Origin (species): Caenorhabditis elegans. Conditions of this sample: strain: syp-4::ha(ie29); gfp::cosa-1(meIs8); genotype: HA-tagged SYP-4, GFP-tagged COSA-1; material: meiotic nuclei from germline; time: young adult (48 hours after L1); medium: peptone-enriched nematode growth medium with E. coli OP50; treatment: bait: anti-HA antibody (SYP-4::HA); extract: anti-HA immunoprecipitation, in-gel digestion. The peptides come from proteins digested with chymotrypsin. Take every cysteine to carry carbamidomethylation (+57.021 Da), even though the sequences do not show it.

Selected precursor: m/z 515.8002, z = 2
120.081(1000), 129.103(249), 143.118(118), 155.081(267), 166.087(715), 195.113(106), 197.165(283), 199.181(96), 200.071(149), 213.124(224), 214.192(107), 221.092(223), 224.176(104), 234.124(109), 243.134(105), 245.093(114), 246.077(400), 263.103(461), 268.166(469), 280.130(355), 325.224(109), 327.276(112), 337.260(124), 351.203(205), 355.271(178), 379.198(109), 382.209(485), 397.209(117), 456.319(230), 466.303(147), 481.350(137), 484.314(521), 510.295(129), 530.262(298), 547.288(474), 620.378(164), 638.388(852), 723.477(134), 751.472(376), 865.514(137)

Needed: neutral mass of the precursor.
Taking the proton mass 1.00728 off the m/z and then multiplying by 2 gives 1029.586 Da.

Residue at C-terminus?
F (phenylalanine).

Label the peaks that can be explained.
120.081 F immonium; 155.081 internal-PG; 166.087 y1+; 214.192 a2+; 224.176 b2-H2O+; 243.134 internal-LE; 263.103 y2-NH3+; 268.166 internal-PGL; 280.130 y2+; 327.276 a3+; 337.260 b3-H2O+; 355.271 b3+; 382.209 internal-PGLN; 397.209 internal-LEPG; 456.319 a4+; 466.303 b4-H2O+; 484.314 b4+; 530.262 y5-NH3+; 547.288 y5+; 620.378 b6-H2O+; 638.388 b6+; 723.477 a7+; 751.472 b7+; 865.514 b8+

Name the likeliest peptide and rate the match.
KILEPGLNF
Conf.: 99%

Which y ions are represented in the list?
y1, y2 and y5.

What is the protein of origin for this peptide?
Stomatin-like protein stl-1 (stl-1, H2FLJ1), residues 57 to 65.